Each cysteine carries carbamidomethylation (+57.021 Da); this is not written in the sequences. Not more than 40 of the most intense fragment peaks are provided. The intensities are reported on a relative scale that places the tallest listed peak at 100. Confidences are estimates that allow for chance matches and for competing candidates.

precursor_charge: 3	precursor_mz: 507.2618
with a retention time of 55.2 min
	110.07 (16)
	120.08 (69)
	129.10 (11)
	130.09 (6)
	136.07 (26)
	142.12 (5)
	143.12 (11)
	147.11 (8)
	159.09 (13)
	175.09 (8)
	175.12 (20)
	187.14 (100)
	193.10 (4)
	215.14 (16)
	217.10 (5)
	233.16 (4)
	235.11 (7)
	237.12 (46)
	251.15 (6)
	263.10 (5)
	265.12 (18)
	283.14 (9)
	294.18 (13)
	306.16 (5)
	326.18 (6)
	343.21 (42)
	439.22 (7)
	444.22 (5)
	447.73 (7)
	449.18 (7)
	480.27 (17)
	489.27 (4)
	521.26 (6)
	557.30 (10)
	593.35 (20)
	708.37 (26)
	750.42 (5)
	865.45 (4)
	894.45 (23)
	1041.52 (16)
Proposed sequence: TLTYFWDLHPAR 0.99
Calculated mass: 1518.7619 Da
Precursor mass error: +1.1 ppm
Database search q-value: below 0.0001
Source protein: Uncharacterized protein (PHATRDRAFT_48573, B7G7Q5)
Taxon: Phaeodactylum tricornutum
Order not shown by the fragments: T1-L2, T3-Y4, P10-A11
Fragment ions:
* 187.14 = a2
* 120.08 = imm F
* 237.12 = TY-CO internal
* 343.21 = y3
* 708.37 = y6
* 136.07 = imm Y
* 894.45 = y7
* 593.35 = y5
* 175.12 = y1
* 265.12 = TY internal
* 480.27 = y4
* 110.07 = imm H
* 1041.52 = y8
* 215.14 = b2
* 159.09 = imm W
* 449.18 = FWD internal
* 447.73 = y7^2
* 439.22 = y7-NH3^2
* 251.15 = LH internal
* 521.26 = y8^2
* 326.18 = y3-NH3

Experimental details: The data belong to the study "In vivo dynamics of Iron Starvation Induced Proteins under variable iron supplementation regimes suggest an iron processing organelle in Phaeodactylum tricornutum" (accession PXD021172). In terms of species, the sample is from Phaeodactylum tricornutum. Sample details: material: cells. enzyme=trypsin. Instrument: Q Exactive Plus.